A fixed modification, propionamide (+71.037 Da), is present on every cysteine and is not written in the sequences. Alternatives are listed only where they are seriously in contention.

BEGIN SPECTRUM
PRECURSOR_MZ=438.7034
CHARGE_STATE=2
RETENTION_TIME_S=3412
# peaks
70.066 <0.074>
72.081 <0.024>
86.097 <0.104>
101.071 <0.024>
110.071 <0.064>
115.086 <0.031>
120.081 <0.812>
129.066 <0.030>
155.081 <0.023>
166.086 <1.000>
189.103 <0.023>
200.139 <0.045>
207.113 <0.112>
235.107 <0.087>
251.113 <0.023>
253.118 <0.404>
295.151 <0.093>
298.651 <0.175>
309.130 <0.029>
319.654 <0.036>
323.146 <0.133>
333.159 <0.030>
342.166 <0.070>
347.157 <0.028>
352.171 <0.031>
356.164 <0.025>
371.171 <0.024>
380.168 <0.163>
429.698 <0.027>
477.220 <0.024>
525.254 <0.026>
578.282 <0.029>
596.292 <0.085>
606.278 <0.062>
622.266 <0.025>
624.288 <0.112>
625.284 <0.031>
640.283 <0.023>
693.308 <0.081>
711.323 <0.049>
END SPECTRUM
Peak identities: immonium P at 70.07, a_2 at 101.07, immonium H at 110.07, immonium F at 120.08, b_2 at 129.07, int GP at 155.08, y_1 at 166.09, y_2-18 at 235.11, y_2 at 253.12, a_4 at 295.15, int GGHG at 309.13, b_4 at 323.15, b_8-18(2+) at 347.16, a_5 at 352.17, b_8(2+) at 356.16, b_5 at 380.17, precursor-18(2+) at 429.70, b_6 at 477.22, a_7 at 596.29, b_7-18 at 606.28, b_7 at 624.29, b_8-18 at 693.31, b_8 at 711.32
Best candidate: AGGHGPFSF
Conf.: 0.99
Close rivals: nothing close
Mods: none | Chemical formula: C41H53N11O11 | Calculated mass: 875.3926 Da | Intensity explained: 81% | Backbone bonds with an ion: 6 of 8 | Peptide ends: one end was not made by the enzyme

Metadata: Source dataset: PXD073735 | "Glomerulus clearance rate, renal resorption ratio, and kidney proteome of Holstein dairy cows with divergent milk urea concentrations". Species of origin: Bos taurus. For digestion, trypsin was used. MS/MS acquired on Q Exactive HF.